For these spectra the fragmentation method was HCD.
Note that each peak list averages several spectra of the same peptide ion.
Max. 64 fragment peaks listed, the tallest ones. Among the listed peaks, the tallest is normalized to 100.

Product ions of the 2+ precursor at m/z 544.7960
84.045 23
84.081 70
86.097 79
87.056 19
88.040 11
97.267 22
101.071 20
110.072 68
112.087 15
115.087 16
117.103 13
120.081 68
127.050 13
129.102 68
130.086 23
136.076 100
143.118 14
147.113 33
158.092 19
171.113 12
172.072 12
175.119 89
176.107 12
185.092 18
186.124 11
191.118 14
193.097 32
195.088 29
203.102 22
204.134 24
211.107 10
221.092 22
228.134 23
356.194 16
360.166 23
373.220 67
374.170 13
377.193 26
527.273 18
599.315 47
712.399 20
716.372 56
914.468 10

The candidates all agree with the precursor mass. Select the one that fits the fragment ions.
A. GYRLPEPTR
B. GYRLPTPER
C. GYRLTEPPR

Best fit: A
Matching the b and y ions to the spectrum gives 8 for A, 6 for B and 6 for C.

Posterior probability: 0.99
Assignments:
175.119  y1
373.220  y3
599.315  y5
712.399  y6
221.092  b2
377.193  b3
716.372  b6
914.468  b8
158.092  y1-NH3
356.194  y3-NH3
360.166  b3-NH3
193.097  a2
84.045  imm. E-H2O
86.097  imm. L/I
112.087  imm. R-NH3
136.076  imm. Y